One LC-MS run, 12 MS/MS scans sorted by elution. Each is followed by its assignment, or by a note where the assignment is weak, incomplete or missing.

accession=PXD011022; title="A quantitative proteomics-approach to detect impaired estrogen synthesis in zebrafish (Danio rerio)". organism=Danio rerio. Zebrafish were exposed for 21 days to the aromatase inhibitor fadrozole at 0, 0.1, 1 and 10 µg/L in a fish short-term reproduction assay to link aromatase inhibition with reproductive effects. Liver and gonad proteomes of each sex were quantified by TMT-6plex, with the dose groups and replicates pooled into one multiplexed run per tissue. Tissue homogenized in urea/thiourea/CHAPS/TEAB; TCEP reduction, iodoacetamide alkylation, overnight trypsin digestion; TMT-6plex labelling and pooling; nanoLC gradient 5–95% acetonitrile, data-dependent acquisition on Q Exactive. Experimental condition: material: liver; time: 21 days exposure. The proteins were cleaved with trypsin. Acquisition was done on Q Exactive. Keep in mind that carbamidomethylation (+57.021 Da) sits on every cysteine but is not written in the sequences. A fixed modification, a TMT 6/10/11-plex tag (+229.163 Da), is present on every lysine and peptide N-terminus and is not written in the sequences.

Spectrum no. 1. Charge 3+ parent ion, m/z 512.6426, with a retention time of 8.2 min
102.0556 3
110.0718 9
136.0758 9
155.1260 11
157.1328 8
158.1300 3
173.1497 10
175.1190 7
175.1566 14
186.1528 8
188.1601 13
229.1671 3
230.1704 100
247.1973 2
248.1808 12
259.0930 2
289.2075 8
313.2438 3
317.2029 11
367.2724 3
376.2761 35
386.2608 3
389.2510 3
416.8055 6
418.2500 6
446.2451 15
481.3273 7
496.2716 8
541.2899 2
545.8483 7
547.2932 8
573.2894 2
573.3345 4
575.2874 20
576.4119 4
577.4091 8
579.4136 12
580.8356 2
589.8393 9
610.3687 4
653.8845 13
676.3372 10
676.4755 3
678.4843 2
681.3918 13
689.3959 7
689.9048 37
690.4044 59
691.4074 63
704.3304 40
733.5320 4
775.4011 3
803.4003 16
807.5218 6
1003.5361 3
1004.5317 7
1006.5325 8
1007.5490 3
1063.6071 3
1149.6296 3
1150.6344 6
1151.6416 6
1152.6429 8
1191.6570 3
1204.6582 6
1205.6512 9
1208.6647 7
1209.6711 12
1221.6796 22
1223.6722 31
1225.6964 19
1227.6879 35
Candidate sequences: {"SEEEVKK": "90%"}
Calculated monoisotopic mass: 1534.9175 Da
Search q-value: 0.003
Measured neutral mass: 1534.906 Da
Residues the ladder does not order: none
Annotation: 102.0556: immonium E, 230.1704: whole tag, 289.2075: a1, 317.2029: b1, 367.2724: y2^2, 376.2761: y1, 416.8055: y3^2, 418.2500: a2, 446.2451: b2, 481.3273: y4^2, 545.8483: y5^2, 547.2932: a3, 575.2874: b3, 580.8356: b6^2, 610.3687: y6^2, 676.3372: a4, 704.3304: b4, 733.5320: y2, 775.4011: a5, 803.4003: b5

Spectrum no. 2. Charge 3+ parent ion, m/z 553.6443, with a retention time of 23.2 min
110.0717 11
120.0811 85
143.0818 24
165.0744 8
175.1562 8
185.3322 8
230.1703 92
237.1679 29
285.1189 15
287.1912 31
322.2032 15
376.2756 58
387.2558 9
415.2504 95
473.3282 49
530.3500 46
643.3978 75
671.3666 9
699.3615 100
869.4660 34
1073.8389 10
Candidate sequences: {"GFPGQDGLQGPK": "75%"}
Measured neutral mass: 1657.911 Da
Annotation: 120.0811: immonium F, 230.1703: whole tag, 237.1679: y2^2, 287.1912: b1, 376.2756: y1, 473.3282: y2, 530.3500: y3, 699.3615: b5-NH3

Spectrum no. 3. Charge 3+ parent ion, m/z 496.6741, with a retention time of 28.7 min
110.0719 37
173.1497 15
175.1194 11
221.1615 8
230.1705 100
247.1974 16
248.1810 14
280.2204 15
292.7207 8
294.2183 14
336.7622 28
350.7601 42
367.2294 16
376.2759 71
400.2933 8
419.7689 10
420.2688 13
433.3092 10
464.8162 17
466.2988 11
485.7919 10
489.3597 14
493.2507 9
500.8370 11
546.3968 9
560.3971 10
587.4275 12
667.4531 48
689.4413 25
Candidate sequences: {"KVLEALK": "90%"}
Calculated monoisotopic mass: 1487.0055 Da
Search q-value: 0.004
Measured neutral mass: 1487.000 Da
Residues the ladder does not order: V2-L3
Annotation: 230.1705: whole tag, 294.2183: b1^2, 376.2759: y1, 400.2933: b3^2, 464.8162: b4^2, 489.3597: y2, 560.3971: y3, 587.4275: b1, 689.4413: y4

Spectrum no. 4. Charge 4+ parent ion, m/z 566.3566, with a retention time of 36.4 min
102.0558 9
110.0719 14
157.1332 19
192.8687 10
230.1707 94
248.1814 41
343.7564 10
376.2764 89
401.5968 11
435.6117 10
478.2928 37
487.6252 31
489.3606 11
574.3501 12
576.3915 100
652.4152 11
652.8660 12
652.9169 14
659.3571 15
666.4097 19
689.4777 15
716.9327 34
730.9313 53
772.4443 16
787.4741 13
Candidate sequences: {"KKEEEEIISLK": "95%"}
Calculated monoisotopic mass: 2261.4018 Da
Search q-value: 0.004
Measured neutral mass: 2261.397 Da
Residues the ladder does not order: K1-E4
Annotation: 102.0558: immonium E, 230.1707: whole tag, 376.2764: y1, 401.5968: b4^3, 487.6252: b6^3, 489.3606: y2, 576.3915: y3, 666.4097: b5^2, 689.4777: y4, 730.9313: b6^2, 787.4741: b7^2

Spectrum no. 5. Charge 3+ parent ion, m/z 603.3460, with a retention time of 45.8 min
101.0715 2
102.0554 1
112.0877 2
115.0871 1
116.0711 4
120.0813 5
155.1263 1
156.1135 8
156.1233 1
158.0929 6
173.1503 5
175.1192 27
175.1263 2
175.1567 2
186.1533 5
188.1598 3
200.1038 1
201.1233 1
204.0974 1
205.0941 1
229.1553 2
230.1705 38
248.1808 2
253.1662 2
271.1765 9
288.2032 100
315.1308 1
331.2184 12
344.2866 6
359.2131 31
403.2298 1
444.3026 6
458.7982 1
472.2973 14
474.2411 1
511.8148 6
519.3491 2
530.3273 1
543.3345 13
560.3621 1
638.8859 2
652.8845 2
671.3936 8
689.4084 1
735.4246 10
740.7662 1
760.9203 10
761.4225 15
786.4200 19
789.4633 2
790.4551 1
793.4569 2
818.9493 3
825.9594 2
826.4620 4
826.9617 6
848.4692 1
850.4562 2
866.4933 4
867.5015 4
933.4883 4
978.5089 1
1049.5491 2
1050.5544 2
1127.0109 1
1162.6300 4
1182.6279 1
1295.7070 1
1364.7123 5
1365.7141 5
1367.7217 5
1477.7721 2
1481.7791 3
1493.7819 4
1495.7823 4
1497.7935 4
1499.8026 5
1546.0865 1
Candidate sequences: unidentified
Measured neutral mass: 1807.016 Da

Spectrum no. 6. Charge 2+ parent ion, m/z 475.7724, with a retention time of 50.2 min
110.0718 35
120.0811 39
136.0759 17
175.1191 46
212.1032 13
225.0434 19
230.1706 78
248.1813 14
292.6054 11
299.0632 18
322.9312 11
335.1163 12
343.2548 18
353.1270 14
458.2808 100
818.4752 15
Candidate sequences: unassigned
Measured neutral mass: 949.530 Da

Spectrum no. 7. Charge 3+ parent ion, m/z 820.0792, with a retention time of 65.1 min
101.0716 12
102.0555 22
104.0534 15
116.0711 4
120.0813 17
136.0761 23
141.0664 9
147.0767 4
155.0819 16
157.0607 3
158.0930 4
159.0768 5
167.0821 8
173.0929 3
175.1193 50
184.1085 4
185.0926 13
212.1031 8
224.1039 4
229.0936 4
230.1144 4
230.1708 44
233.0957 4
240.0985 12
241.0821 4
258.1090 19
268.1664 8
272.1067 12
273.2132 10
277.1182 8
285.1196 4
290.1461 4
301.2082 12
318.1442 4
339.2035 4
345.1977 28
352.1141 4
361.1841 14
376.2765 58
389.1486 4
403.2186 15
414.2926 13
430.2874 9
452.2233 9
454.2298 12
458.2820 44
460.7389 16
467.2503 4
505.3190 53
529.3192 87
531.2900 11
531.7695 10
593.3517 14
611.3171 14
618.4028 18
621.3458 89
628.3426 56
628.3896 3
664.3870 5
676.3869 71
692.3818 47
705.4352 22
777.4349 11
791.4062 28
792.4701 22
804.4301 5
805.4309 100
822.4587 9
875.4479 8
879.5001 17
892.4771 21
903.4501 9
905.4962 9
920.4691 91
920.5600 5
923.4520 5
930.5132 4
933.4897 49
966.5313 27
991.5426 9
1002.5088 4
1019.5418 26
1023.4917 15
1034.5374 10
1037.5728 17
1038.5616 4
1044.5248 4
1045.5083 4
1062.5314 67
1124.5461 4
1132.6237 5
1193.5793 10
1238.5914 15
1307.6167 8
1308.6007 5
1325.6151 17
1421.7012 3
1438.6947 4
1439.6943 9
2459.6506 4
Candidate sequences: no reliable match
Measured neutral mass: 2457.216 Da

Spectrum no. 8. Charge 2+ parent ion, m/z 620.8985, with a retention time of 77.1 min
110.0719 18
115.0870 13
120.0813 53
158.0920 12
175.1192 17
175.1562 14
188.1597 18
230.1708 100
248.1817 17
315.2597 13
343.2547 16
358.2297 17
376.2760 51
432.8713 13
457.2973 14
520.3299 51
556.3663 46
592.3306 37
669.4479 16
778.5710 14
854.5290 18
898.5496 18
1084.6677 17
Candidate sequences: {"LNVLANVIR": "95%"}
Calculated monoisotopic mass: 1239.7866 Da
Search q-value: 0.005
Measured neutral mass: 1239.782 Da
Residues the ladder does not order: A5-N6, V7-I8
Annotation: 158.0920: y1-NH3, 175.1192: y1, 230.1708: whole tag, 315.2597: a1, 343.2547: b1, 457.2973: b2, 556.3663: b3, 669.4479: b4, 854.5290: b6, 898.5496: y8

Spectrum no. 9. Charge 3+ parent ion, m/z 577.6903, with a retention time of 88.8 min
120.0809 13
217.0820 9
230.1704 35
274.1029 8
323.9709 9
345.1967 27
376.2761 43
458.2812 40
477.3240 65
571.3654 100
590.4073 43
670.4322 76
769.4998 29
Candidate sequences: unassigned
Measured neutral mass: 1730.049 Da

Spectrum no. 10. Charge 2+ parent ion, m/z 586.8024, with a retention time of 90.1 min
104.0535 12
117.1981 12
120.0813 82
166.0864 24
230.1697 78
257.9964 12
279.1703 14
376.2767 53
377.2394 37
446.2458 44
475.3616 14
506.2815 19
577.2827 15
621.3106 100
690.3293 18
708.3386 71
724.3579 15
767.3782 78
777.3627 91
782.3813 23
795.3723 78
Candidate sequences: unassigned
Measured neutral mass: 1171.590 Da

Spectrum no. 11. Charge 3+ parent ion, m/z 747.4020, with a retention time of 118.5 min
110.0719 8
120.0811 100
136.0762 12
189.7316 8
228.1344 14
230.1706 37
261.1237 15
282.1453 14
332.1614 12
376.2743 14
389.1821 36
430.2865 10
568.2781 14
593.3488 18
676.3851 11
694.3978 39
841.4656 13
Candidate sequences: no reliable match
Measured neutral mass: 2239.184 Da

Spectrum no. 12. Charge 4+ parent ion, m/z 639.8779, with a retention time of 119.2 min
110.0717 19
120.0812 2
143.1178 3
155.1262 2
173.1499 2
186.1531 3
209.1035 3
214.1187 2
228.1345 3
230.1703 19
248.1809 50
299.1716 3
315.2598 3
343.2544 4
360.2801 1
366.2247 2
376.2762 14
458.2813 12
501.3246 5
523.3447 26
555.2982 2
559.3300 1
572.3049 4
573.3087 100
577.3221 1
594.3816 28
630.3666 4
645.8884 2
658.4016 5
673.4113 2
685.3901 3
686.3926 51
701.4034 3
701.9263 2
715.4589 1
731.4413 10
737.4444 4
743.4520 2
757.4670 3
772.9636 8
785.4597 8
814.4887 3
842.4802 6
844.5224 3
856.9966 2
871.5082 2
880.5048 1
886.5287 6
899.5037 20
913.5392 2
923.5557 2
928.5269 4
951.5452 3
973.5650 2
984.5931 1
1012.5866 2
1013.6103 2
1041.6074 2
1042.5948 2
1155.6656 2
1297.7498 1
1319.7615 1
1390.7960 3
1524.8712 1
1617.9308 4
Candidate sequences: no reliable match
Measured neutral mass: 2555.482 Da